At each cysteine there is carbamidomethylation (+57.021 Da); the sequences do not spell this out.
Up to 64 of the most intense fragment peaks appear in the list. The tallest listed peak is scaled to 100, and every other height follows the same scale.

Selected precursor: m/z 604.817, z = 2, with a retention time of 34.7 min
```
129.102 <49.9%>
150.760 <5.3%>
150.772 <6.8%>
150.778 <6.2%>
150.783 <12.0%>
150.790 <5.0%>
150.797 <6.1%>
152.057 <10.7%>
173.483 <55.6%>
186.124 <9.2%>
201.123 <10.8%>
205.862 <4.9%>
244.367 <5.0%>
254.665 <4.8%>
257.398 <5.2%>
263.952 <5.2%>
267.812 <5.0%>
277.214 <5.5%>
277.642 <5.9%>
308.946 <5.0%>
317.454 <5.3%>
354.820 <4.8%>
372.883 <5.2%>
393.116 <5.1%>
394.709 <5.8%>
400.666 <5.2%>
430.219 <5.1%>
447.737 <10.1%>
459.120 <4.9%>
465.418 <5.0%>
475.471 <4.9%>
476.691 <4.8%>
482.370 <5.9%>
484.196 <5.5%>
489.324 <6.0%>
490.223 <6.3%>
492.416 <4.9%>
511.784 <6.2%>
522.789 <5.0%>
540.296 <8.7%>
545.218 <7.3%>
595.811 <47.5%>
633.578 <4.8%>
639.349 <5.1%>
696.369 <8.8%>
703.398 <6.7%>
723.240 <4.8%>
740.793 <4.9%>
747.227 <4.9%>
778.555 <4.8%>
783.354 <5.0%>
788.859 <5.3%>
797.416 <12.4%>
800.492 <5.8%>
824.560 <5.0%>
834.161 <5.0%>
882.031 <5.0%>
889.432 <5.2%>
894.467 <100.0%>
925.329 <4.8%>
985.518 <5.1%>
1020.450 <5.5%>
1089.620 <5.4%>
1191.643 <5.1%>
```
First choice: EGKPTGYLSTR
Certainty: 99%
Modifications: none | Chemical formula: C52H85N15O18 | Calculated monoisotopic mass: 1207.6197 Da | Intensity explained: 32% | Bonds covered: 6 of 10 | Source protein: Glutamate--cysteine ligase (CHLRE_02g077100v5, A8IA77) | Position in protein: 247-257 | Species: Chlamydomonas reinhardtii | Precursor neutral mass: 1207.619 Da | Residues the ladder does not order: Y7-R11
Matched peaks: y8^2+ at 447.74 | y9^2+ at 511.78 | y10^2+ at 540.30 | precursor-H2O^2+ at 595.81 | y5 at 639.35 | y6 at 696.37 | y7 at 797.42 | y8 at 894.47

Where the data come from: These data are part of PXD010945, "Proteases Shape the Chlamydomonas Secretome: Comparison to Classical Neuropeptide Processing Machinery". The sample originates from Chlamydomonas reinhardtii. Sample details: material: soluble secretome of mating gametes; extract: SDS-PAGE gel slice, tryptic digest. Protease for the digest: trypsin. The measurements used Orbitrap Fusion as the mass spectrometer and HCD for fragmentation.